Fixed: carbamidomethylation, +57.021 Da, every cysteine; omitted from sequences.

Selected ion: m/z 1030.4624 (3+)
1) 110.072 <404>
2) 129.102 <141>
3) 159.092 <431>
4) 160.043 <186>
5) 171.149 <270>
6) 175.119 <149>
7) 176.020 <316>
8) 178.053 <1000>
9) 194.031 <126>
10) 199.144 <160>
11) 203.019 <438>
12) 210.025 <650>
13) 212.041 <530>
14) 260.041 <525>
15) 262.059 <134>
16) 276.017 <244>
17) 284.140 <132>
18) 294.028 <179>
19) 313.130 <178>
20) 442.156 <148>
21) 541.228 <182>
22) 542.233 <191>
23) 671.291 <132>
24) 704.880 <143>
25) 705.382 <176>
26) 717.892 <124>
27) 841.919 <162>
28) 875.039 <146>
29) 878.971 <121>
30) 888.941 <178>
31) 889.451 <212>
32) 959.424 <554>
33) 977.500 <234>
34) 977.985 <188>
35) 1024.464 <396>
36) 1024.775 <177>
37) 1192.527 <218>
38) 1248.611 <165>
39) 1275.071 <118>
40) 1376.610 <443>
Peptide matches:
#1 [Gln->pyro-Glu]-QSENVGLSSELNRDTEEGHPQQPSETHT (confidence 60%)
#2 something unlisted (confidence 40%)
Fragment ions: 671.291 = y6; 1024.464 = y9; 1275.071 = y23++; 442.156 = b4; 541.228 = b5; 1024.775 = precursor-NH3+++; 110.072 = imm H

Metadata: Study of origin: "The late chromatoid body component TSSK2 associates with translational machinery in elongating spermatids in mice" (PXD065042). The sample under study is from Mus musculus. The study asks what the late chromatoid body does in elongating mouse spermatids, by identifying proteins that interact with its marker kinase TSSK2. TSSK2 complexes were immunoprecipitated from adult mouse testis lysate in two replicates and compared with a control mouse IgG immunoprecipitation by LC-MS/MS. Sample details: strain: C57BL/6; material: testis lysate; treatment: anti-TSSK2 immunoprecipitation; extract: co-immunoprecipitation on Protein G beads. Digestion: trypsin. MS2 spectra: HCD, acquired on Q Exactive HF.